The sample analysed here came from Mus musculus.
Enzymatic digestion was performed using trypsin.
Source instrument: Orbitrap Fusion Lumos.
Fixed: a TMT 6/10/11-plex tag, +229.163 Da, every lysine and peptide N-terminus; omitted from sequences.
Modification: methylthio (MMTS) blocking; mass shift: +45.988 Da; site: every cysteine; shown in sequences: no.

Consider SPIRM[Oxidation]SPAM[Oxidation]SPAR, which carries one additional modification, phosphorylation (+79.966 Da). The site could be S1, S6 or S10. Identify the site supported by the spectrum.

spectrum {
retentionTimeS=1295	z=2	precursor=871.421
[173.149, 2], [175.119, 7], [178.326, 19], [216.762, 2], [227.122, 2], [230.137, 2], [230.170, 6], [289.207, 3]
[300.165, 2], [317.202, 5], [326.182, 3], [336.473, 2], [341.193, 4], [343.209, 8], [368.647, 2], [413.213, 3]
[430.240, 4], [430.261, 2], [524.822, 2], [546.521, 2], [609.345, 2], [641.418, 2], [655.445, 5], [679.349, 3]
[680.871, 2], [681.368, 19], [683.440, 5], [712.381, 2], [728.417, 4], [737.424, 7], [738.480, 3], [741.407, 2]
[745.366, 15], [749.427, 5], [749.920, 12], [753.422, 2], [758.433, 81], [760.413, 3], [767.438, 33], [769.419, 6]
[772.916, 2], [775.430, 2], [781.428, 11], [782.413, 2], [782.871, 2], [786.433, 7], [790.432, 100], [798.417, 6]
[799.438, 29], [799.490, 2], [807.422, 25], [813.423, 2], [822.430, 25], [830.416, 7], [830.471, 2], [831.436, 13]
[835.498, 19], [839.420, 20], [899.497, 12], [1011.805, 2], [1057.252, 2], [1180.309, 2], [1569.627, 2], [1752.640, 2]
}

A fit to y4 at 430.240 and y7 at 745.366 is obtained with S6 and not with S10. There is a fit between b1 at 317.202, b4 at 683.440 and b5 at 830.471 and S6, and none between b1 at 317.202, b4 at 683.440 and b5 at 830.471 and S1. The residue carrying it is S6: SPIRM[Oxidation]S[Phospho]PAM[Oxidation]SPAR.

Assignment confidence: 0.99
Matched peaks:
175.119,y1
343.209,y3
430.240,y4
745.366,y7
317.202,b1
683.440,b4
830.471,b5
326.182,y3-NH3
413.213,y4-NH3
681.368,y7-CH4SO
899.497,b6-H3PO4
289.207,a1
655.445,a4
822.430,parent-H3PO4^2
839.420,parent-CH4SO^2
230.170,intact tag